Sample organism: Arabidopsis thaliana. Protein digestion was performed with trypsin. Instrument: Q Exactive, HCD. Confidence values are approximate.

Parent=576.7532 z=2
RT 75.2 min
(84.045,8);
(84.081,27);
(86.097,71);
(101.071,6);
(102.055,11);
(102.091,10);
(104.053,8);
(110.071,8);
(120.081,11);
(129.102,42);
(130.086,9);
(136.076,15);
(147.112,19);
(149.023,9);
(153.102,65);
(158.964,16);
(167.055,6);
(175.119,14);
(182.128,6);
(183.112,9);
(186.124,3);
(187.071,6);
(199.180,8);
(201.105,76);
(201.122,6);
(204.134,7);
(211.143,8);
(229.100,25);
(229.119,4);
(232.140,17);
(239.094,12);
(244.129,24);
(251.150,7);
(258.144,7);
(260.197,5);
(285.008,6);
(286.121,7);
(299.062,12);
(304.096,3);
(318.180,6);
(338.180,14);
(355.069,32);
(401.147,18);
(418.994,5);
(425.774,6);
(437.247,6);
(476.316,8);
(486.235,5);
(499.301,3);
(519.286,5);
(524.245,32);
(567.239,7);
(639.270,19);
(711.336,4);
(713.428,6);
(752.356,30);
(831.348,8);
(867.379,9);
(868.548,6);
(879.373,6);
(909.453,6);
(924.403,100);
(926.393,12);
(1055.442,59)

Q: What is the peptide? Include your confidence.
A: PMGDIDYEGR
Certainty: almost certain

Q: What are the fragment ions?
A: 175.119 y1, 232.140 y2, 524.245 y4, 639.270 y5, 752.356 y6, 867.379 y7, 924.403 y8, 1055.442 y9, 229.100 b2, 286.121 b3, 401.147 b4, 201.105 a2, 187.071 internal EG, 201.122 internal DI-CO, 229.119 internal DI, 304.096 internal MGD, 84.045 immonium E-H2O, 86.097 immonium L/I, 102.055 immonium E, 104.053 immonium M, 136.076 immonium Y

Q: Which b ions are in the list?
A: b2, b3 and b4.

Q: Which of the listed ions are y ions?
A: y1, y2, y4, y5, y6, y7, y8 and y9.

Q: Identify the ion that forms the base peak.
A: m/z 924.403 represents y8, namely the last 8 residues (GDIDYEGR), charge 1+.

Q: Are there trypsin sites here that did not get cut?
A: No site was missed.